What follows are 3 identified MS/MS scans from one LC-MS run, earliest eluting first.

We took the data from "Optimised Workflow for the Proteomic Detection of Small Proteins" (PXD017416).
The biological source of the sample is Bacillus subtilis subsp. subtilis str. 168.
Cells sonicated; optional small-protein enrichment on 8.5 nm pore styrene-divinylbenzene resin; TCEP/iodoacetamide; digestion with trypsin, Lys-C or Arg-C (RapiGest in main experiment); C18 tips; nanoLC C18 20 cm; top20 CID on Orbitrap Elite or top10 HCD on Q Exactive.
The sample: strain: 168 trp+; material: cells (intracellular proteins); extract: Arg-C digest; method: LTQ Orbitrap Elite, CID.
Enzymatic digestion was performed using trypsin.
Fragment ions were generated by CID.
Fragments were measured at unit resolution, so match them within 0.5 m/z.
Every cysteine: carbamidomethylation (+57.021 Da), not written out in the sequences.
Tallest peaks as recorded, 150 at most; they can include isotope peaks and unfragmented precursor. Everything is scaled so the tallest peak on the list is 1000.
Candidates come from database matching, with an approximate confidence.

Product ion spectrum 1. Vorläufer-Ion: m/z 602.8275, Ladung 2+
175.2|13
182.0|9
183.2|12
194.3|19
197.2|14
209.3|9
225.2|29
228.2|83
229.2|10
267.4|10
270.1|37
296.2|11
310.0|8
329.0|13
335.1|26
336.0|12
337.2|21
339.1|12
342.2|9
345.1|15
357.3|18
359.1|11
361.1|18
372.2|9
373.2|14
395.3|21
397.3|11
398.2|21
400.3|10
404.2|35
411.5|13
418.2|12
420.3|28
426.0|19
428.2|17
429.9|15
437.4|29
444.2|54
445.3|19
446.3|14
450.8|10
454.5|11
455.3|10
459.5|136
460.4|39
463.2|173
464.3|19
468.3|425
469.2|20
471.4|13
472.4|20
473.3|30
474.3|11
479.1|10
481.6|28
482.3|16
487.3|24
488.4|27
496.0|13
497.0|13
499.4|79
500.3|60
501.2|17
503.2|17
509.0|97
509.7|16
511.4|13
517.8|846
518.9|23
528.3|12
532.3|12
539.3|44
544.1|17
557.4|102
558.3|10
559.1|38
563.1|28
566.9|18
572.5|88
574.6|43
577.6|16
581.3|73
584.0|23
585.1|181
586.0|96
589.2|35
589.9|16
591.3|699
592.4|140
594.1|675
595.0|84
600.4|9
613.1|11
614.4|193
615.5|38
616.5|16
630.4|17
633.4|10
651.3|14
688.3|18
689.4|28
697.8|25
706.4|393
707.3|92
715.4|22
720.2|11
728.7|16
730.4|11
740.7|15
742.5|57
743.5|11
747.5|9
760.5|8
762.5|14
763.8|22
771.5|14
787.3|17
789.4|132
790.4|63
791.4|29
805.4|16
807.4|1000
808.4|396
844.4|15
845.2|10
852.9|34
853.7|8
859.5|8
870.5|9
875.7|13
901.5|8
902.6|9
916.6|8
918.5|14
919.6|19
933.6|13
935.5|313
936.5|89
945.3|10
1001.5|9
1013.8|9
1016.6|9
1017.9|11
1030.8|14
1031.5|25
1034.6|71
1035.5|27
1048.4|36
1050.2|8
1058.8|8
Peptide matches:
* GIVKTDKQCR 99%
Fragment ions: b3 (270.1), y2 (335.1), b4 (398.2), y6 2+ (404.2), y7-H2O 2+ (459.5), y3 (463.2), y3 isotope (464.3), y7 2+ (468.3), b5 (499.4), y8-H2O 2+ (509.0), y8 2+ (517.8), y4 (591.3), y4 isotope (592.4), p-H2O 2+ (594.1), b6 (614.4), b6 isotope (615.5), y5-NH3 (689.4), y5 (706.4), y5 isotope (707.3), b7 (742.5), b7 isotope (743.5), y6-H2O (789.4), y6 (807.4), y6 isotope (808.4), y7 (935.5), y7 isotope (936.5), y8 (1034.6), y8 isotope (1035.5)

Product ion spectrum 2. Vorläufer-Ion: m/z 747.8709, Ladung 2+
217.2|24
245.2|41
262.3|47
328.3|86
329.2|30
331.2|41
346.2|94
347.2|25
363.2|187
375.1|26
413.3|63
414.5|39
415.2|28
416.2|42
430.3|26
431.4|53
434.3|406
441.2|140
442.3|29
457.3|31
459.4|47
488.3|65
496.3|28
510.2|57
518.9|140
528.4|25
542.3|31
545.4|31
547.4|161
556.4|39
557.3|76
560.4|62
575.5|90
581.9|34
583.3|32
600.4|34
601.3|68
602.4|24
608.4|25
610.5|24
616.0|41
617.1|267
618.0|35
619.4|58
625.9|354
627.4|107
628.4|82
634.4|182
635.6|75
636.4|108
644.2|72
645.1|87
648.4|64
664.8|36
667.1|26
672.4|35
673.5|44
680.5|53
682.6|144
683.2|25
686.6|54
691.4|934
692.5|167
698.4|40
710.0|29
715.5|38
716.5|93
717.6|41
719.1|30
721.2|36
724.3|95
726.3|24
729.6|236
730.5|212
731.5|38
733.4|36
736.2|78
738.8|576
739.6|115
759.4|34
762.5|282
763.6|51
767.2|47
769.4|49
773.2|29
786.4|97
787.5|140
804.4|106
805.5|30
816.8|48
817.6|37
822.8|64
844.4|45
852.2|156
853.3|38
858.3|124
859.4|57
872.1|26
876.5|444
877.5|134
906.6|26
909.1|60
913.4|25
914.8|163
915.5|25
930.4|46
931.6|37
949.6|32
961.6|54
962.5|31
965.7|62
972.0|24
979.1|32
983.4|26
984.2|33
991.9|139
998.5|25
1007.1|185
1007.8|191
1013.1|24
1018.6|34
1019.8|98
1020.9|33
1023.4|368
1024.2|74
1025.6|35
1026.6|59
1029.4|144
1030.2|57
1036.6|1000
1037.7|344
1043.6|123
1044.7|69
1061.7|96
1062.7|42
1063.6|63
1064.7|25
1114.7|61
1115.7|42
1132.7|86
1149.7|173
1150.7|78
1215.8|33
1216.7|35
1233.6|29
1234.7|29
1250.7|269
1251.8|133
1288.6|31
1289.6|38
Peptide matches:
* IMTICNAGSIATSR 99%
Fragment ions: a2 (217.2), y2 (262.3), b3-H2O (328.3), b3 (346.2), y3 (363.2), y4 (434.3), b4-H2O (441.2), b4-H2O isotope (442.3), b4 (459.4), y10 2+ (518.9), y5 (547.4), y11 2+ (575.5), b5-H2O (601.3), b5-H2O isotope (602.4), y12-H2O 2+ (617.1), b5 (619.4), y12 2+ (625.9), y6 (634.4), y6 isotope (635.6), y13-H2O 2+ (682.6), y7 (691.4), y7 isotope (692.5), b6 (733.4), p-H2O 2+ (738.8), y8 (762.5), y8 isotope (763.6), b7-H2O (786.4), b7-NH3 (787.5), b7 (804.4), b7 isotope (805.5), b8-NH3 (844.4), y9 (876.5), y9 isotope (877.5), y10 (1036.6), y10 isotope (1037.7), b10-H2O (1043.6), b10-H2O isotope (1044.7), b10 (1061.7), b10 isotope (1062.7), b11 (1132.7), y11 (1149.7), y11 isotope (1150.7), b12-NH3 (1216.7), y12 (1250.7), y12 isotope (1251.8)

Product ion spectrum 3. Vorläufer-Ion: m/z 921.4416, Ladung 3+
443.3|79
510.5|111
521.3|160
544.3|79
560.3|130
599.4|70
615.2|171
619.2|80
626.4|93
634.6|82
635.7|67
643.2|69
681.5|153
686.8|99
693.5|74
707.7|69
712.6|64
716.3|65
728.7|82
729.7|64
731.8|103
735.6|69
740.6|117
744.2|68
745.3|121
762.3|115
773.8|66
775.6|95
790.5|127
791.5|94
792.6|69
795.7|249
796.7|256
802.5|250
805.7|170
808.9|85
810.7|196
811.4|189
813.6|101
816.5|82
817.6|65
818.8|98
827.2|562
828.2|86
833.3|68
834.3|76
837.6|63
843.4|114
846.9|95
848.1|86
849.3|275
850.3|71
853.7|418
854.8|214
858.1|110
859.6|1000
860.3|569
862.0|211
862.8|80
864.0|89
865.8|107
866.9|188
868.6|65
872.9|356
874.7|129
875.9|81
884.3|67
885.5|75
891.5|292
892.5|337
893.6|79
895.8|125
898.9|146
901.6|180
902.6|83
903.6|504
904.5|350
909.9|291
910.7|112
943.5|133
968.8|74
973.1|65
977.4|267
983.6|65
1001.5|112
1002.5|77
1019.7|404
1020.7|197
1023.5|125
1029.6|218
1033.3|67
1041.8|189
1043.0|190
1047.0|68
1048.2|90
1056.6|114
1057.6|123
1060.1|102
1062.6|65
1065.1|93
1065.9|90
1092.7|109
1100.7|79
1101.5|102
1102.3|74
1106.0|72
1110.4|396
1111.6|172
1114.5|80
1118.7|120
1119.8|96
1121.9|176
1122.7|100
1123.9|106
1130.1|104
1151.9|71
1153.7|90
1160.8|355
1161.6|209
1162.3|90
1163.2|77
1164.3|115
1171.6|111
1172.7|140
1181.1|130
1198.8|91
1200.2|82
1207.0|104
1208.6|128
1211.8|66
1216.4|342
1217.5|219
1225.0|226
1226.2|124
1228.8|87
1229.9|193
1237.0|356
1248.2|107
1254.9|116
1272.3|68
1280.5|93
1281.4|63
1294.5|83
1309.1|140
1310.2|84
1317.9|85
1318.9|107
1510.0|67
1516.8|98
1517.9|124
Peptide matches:
* ADKQTHETELTFDQVKEQLTESGK 90%
Fragment ions: b4 (443.3), y5 (521.3), b5 (544.3), y7 (762.3), y14 2+ (805.7), y22 3+ (859.6), y15 2+ (862.0), b15 2+ or b23 3+ (872.9), y8 (891.5), y9 (1019.7), y9 isotope (1020.7), y18 2+ (1041.8), b18 2+ (1065.1), y10-H2O (1100.7), y19 2+ (1110.4), y10 (1118.7), y10 isotope (1119.8), y20 2+ (1160.8), b21 2+ (1237.0), b13 (1516.8)